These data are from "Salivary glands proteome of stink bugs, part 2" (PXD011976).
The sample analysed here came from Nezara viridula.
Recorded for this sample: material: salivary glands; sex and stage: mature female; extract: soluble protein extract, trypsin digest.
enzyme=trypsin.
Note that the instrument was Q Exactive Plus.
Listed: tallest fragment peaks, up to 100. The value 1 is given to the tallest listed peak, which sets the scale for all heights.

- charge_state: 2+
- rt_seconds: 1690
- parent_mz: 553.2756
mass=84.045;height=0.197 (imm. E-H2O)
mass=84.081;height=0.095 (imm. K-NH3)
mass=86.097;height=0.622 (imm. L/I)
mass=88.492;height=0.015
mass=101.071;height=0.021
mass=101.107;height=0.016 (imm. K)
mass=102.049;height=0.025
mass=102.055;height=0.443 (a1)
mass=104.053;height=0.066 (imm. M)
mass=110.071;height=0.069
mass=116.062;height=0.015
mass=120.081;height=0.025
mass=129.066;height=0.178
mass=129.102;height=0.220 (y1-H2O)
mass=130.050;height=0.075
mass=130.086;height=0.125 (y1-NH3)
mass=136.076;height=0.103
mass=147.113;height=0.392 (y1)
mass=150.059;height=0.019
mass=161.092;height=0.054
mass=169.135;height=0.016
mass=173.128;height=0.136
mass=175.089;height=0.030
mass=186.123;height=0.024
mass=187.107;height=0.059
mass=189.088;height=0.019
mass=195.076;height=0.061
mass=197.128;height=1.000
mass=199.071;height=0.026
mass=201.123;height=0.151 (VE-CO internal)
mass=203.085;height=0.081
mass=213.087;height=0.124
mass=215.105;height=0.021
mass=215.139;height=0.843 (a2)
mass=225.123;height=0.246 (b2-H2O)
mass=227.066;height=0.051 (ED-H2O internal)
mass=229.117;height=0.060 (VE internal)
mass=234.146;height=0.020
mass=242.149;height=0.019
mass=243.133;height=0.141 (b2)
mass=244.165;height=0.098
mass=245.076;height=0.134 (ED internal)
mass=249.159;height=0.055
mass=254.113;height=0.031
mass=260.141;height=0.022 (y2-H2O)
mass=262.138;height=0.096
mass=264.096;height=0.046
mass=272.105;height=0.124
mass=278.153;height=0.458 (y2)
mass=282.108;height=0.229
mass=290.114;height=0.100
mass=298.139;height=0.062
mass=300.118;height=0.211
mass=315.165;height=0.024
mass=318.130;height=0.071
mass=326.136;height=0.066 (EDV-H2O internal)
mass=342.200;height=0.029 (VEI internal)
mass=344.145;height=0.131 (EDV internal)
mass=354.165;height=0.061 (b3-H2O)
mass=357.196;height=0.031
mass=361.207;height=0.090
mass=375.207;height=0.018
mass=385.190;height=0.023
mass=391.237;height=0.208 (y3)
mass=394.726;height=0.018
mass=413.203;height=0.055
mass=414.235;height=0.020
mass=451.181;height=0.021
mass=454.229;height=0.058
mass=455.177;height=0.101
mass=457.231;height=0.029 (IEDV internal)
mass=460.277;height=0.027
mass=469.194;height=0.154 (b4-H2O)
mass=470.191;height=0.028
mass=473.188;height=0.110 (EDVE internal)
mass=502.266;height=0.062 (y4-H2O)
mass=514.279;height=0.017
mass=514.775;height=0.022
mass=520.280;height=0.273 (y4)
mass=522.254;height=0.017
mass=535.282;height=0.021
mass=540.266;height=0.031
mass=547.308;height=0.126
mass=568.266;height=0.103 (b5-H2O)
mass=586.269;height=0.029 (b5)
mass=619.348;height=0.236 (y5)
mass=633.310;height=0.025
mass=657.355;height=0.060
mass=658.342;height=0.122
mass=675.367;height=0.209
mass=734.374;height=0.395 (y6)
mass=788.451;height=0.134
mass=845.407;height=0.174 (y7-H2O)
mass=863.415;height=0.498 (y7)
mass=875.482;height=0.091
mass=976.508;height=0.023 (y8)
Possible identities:
1. EIEDVEIMK, 99%
Formula: C47H80N10O18S | Calculated monoisotopic mass: 1104.5373 Da | Error: -0.6 ppm | Matched intensity: 59% | Source protein: Spectrin beta chain (NEZAVI_LOCUS1496, A0A9P0E8D2) | Measured neutral mass: 1104.537 Da